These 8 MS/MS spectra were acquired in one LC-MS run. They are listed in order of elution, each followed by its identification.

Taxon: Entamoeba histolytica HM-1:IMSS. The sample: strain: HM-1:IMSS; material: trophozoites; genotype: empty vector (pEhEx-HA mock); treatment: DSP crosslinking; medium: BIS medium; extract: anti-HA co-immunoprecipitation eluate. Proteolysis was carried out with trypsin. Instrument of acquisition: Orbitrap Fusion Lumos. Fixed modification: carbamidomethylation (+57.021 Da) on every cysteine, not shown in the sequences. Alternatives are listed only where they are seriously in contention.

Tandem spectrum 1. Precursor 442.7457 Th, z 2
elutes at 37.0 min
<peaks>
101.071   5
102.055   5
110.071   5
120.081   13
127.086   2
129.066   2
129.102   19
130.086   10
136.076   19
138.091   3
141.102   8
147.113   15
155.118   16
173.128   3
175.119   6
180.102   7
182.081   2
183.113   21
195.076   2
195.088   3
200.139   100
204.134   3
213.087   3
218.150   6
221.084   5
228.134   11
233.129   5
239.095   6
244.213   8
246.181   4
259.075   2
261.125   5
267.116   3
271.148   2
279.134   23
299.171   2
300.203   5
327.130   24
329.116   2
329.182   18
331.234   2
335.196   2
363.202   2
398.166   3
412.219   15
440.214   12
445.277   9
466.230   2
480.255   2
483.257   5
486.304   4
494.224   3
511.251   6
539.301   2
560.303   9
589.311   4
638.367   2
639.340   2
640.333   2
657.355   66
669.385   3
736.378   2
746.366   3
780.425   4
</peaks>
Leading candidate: NLPDNIAK (0.99)
PTMs: none; Molecular formula: C38H65N11O13; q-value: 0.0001; Protein's organism: Entamoeba histolytica; Precursor neutral mass: 883.477 Da
Fragment ions:
y1-H2O: 129.102
y1-NH3: 130.086
y1: 147.113
a2: 200.139
internal PD: 213.087
y2: 218.150
b2: 228.134
internal NIA: 299.171
internal PDN: 327.130
y6(2+): 329.182
y3: 331.234
a4: 412.219
b4: 440.214
y4: 445.277
internal PDNIA: 511.251
y5: 560.303
y6-H2O: 639.340
y6-NH3: 640.333
y6: 657.355

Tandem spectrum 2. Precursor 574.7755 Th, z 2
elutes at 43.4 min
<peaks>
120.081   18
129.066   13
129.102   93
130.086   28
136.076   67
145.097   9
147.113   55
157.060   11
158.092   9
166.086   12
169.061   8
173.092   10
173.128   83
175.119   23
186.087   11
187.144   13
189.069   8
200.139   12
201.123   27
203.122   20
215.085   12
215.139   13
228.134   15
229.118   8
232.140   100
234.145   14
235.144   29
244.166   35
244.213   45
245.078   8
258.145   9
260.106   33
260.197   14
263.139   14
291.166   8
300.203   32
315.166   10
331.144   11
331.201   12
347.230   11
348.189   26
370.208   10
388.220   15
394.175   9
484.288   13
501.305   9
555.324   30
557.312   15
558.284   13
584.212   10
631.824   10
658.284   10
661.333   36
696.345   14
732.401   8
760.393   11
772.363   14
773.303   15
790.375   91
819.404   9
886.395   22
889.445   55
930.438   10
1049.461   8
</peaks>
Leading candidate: AGMVECLGSPK (0.99)
PTMs: only the fixed ones; Molecular formula: C47H81N13O16S2; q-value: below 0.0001; Protein's organism: Entamoeba histolytica; Precursor neutral mass: 1147.536 Da
Fragment ions:
b2: 129.066
y1-H2O: 129.102
y1-NH3: 130.086
y1: 147.113
y2: 244.166
internal LGS: 258.145
b3: 260.106
internal CLG: 331.144
y3: 331.201
y4-H2O: 370.208
y4: 388.220
y5: 501.305
y6: 661.333
y7-H2O: 772.363
y7: 790.375
y8: 889.445

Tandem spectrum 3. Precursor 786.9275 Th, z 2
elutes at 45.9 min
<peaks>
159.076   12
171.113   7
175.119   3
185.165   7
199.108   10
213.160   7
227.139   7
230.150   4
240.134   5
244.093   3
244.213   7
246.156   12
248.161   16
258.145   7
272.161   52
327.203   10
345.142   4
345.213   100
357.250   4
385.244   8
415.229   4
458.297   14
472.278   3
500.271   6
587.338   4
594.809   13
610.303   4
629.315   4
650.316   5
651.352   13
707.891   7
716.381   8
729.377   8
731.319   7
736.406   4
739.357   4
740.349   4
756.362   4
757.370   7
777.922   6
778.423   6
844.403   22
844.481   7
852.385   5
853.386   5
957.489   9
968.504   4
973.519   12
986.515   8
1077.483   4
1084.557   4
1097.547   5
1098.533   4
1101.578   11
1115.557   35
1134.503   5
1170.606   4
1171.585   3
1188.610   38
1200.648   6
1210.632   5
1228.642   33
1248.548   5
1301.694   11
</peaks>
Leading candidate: TGLLSQEKEEIPTK (0.99)
PTMs: none; Molecular formula: C68H117N17O25; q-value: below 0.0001; Protein's organism: Entamoeba histolytica; Precursor neutral mass: 1571.840 Da
Fragment ions:
b2: 159.076
internal GL: 171.113
internal PT: 199.108
y2-H2O: 230.150
internal EK-H2O: 240.134
y2: 248.161
internal EK: 258.145
b3: 272.161
y3-H2O: 327.203
internal SQE: 345.142
y3: 345.213
a4: 357.250
b4: 385.244
y4: 458.297
b5: 472.278
internal KEEI: 500.271
y5: 587.338
y10(2+): 594.809
y11(2+): 651.352
y12(2+): 707.891
y6: 716.381
b7: 729.377
y13(2+): 736.406
p-H2O(2+): 777.922
p-H2O(2+) M+1: 778.423
y7: 844.481
b9-H2O: 968.504
y8: 973.519
b9: 986.515
y9-NH3: 1084.557
b10-H2O: 1097.547
b10-NH3: 1098.533
y9: 1101.578
b10: 1115.557
y10-H2O: 1170.606
y10-NH3: 1171.585
y10: 1188.610
a11: 1200.648
b11-H2O: 1210.632
b11: 1228.642
y11: 1301.694
Probable co-eluting peptide: VIINGPENSPYEGGK (2+, m/z 787.40): b2 213.160, y6 650.316, y10 1077.483, y11 1134.503, y12 1248.548

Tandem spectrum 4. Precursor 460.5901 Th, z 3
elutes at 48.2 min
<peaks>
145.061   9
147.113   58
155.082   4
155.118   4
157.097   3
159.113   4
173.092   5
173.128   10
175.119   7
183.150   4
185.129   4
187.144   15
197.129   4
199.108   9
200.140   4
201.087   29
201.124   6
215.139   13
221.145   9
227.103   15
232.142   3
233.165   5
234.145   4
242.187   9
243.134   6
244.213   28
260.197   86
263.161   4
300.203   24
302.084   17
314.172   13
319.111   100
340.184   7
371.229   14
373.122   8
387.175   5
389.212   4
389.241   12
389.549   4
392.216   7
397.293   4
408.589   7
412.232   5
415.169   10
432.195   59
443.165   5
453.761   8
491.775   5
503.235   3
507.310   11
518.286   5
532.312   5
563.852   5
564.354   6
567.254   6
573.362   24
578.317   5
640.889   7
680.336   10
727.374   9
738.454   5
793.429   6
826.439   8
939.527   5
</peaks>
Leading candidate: LTPEIVSDIHQK (0.90)
PTMs: none; Molecular formula: C61H102N16O20; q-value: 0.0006; Protein's organism: Entamoeba histolytica; Precursor neutral mass: 1378.748 Da
Fragment ions:
y1: 147.113
a2: 187.144
b2-H2O: 197.129
b2: 215.139
y4(2+): 263.161
y10(3+): 389.212
y10(3+) M+1: 389.549
y3: 412.232
y6: 727.374
y7: 826.439
y8: 939.527

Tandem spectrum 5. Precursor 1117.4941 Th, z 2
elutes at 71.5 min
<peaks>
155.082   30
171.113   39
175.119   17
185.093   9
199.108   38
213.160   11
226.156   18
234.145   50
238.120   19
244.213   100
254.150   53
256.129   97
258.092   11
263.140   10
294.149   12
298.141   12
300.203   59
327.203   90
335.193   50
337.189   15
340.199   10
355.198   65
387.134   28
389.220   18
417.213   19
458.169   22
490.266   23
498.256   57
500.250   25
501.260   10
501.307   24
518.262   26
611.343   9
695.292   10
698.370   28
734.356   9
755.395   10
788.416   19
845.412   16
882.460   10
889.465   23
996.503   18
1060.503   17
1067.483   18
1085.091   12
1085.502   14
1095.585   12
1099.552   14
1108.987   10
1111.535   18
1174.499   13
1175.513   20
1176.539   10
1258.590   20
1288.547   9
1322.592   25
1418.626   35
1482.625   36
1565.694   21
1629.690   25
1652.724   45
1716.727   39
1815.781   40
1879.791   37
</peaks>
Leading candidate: TPGVYSFCFDNTM[Oxidation]SLYTSK (0.99)
PTMs: oxidation on M13; Molecular formula: C99H144N22O33S2; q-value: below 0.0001; Protein's organism: Entamoeba histolytica; Precursor neutral mass: 2232.974 Da
Fragment ions:
internal PG: 155.082
a2: 171.113
b2: 199.108
y2: 234.145
b3-H2O: 238.120
internal PGV: 254.150
b3: 256.129
internal VY: 263.140
a4: 327.203
y3: 335.193
b4-H2O: 337.189
b4: 355.198
internal PGVY: 417.213
a5: 490.266
y4: 498.256
b5-H2O: 500.250
b5: 518.262
y5: 611.343
y6: 698.370
b7-H2O: 734.356
y7: 845.412
y8-CH4SO: 882.460
y9-CH4SO: 996.503
y9: 1060.503
p-CH4SO(2+): 1085.502
p-NH3(2+): 1108.987
y10-CH4SO: 1111.535
b10: 1174.499
y11-CH4SO: 1258.590
y11: 1322.592
y12-CH4SO: 1418.626
y12: 1482.625
y13-CH4SO: 1565.694
y13: 1629.690
y14-CH4SO: 1652.724
y14: 1716.727
y15-CH4SO: 1815.781
y15: 1879.791

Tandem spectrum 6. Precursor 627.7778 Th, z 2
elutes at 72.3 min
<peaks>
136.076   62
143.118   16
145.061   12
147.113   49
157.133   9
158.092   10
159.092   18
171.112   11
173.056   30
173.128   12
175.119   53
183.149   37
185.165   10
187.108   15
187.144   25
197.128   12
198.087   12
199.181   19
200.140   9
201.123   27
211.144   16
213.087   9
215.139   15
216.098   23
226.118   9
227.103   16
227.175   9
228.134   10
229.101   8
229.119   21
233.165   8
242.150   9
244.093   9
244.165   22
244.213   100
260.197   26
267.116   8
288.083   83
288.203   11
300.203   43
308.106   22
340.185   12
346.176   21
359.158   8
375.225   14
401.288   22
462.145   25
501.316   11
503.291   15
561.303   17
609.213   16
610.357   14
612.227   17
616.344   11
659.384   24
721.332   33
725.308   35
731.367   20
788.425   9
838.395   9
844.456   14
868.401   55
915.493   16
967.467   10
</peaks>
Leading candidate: DGDVFCWDIK (0.99)
PTMs: only the fixed ones; Molecular formula: C56H79N13O18S; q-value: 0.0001; Protein's organism: Entamoeba histolytica; Precursor neutral mass: 1253.541 Da
Fragment ions:
a2: 145.061
y1: 147.113
Imm-W: 159.092
b2: 173.056
y2: 260.197
b3: 288.083
y3: 375.225
internal CWD: 462.145
y4: 561.303
internal FCWD: 609.213
y5: 721.332
y6: 868.401
y7: 967.467
Probable co-eluting peptide: HTDEELIQALDDVNIR (3+, m/z 627.65): y1 175.119, y2 288.203, y4 501.316, b5 612.227, y5 616.344, b6 725.308, y6 731.367, b7 838.395, y7 844.456, y8 915.493

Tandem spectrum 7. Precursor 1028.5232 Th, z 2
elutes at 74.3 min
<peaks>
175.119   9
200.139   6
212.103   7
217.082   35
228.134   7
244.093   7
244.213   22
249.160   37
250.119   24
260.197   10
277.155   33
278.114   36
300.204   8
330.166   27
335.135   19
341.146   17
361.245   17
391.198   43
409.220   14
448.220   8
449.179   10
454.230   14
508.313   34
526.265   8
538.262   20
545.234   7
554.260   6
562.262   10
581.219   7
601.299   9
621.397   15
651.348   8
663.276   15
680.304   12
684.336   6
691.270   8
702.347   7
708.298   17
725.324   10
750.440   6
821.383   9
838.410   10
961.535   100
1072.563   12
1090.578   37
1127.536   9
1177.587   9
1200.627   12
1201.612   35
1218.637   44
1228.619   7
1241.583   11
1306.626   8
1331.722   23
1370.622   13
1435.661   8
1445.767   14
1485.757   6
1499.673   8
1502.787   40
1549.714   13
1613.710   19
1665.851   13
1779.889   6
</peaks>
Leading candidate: LYNYGNIQEPNEIFTLK (0.99)
PTMs: none; Molecular formula: C95H142N22O29; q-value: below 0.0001; Protein's organism: Entamoeba histolytica; Precursor neutral mass: 2055.032 Da
Fragment ions:
internal NI-CO: 200.139
internal PN: 212.103
internal NI: 228.134
internal NE: 244.093
a2: 249.160
internal YN-CO: 250.119
y2: 260.197
b2: 277.155
internal YN: 278.114
internal NYG: 335.135
internal EPN: 341.146
y3: 361.245
b3: 391.198
internal YGNI: 448.220
internal NYGN: 449.179
internal PNEI: 454.230
y4: 508.313
a4: 526.265
b4: 554.260
internal PNEIF: 601.299
y5: 621.397
internal PNEIFT: 702.347
b6-NH3: 708.298
b6: 725.324
y6: 750.440
b7-NH3: 821.383
b7: 838.410
y8: 961.535
y9-H2O: 1072.563
y9: 1090.578
y10-H2O: 1200.627
y10-NH3: 1201.612
y10: 1218.637
y11: 1331.722
b12: 1435.661
y12: 1445.767
y13-NH3: 1485.757
y13: 1502.787
y14: 1665.851
y15: 1779.889

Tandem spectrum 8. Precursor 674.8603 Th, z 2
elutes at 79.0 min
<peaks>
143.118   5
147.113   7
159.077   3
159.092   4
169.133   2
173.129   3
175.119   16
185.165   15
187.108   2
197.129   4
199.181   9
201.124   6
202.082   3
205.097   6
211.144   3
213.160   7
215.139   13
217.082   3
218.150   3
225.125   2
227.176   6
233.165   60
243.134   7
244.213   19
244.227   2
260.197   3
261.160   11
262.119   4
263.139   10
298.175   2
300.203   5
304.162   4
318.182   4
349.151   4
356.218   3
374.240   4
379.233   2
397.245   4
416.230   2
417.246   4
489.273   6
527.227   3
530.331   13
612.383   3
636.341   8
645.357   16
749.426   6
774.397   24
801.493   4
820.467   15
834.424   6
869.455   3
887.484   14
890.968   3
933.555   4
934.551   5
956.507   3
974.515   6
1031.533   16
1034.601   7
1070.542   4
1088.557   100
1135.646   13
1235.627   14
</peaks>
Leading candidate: LFGGSLEDILER (0.99)
PTMs: none; Molecular formula: C60H97N15O20; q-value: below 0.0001; Protein's organism: Entamoeba histolytica; Precursor neutral mass: 1347.706 Da
Fragment ions:
internal SL-CO: 173.129
y1: 175.119
internal IL-CO: 199.181
internal SL: 201.124
internal GGS: 202.082
internal FG: 205.097
internal LE-CO: 215.139
internal LE-H2O: 225.125
internal IL: 227.176
a2: 233.165
internal LE: 243.134
b2: 261.160
internal FGG: 262.119
y2: 304.162
b3: 318.182
internal FGGS: 349.151
internal ILE: 356.218
y3: 417.246
y4: 530.331
y5: 645.357
y6: 774.397
y7: 887.484
y8-H2O: 956.507
y8: 974.515
y9: 1031.533
y10-H2O: 1070.542
y10: 1088.557
y11: 1235.627